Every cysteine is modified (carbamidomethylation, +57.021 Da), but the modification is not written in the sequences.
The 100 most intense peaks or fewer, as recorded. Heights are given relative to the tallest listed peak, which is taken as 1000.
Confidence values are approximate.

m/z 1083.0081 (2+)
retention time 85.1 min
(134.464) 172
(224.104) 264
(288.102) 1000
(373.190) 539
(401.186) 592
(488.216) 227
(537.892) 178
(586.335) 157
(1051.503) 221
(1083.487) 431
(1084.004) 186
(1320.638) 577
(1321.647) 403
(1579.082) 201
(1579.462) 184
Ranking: {"[Acetyl]-MNLSEEVDLEDYVARPDK": "40%"}
Annotated peaks: 586.335 y5, 1320.638 y11, 288.102 b2 +[Acetyl]-MN, 401.186 b3 +L, 488.216 b4 +S, 373.190 a3, 1321.647 y11 isotope

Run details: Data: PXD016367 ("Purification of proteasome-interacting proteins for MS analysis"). Sample from Homo sapiens. The study screens for proteins that interact with the proteasome in human HCT116 cells. Cells with an endogenous PSMD6-EGFP-3xFLAG knock-in and untagged wild-type cells were formaldehyde cross-linked, and proteasome complexes were affinity-purified with anti-FLAG beads for LC-MS/MS, with wild type as the background control. Experimental condition: strain: HCT116; material: cells; genotype: PSMD6-EGFP-3xFLAG knock-in (homozygous); treatment: formaldehyde cross-linking 0.2%; extract: anti-FLAG pull-down, FLAG peptide elution. The protease used was trypsin. Spectra were acquired by HCD fragmentation; the instrument was Q Exactive.